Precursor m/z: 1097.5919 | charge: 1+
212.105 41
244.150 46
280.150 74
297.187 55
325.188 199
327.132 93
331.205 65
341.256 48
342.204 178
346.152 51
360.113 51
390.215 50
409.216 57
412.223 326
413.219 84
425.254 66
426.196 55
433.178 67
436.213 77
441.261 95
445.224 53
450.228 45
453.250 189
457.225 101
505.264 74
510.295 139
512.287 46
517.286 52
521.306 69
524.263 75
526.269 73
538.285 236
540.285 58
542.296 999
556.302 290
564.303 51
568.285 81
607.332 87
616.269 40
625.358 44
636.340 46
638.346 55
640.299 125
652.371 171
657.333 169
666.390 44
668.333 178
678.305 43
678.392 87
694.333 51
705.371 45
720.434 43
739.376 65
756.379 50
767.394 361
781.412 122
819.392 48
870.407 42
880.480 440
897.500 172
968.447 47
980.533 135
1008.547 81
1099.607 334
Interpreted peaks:
ion	m/z
y3	331.205
y5	542.296
y6	657.333
y7	756.379
b3	342.204
b4	441.261
b5	556.302
b7	767.394
b8	880.480
b9	1008.547
y6-NH3	640.299
y7-NH3	739.376
y9-H2O	980.533
b5-H2O	538.285
int(PN)	212.105
int(PNI)	325.188
int(DPN)	327.132
int(VDPN)	426.196
int(PNIQ)	453.250
int(LEVD)	457.225
First choice: VLEVDPNIQA
Match probability: 0.99
Modified residues: none
Calculated monoisotopic mass: 1096.5764 Da
Precursor mass error: +7.5 ppm
Explained intensity: 53%
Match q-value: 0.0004
Protein: Keratin, type II cytoskeletal 8 (KRT8, P05787)
Precursor neutral mass: 1096.585 Da
Residues the ladder does not order: V1-E3, P6-N7

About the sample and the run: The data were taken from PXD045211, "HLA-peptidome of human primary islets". The sample derives from Homo sapiens. Sample details: material: pancreatic islets; clinical group: non-diabetic donor; treatment: none (untreated); extract: HLA class I-bound peptides (W6/32 immunoprecipitation). Peptides analyzed as is, no protease digest. Measured on timsTOF SCP.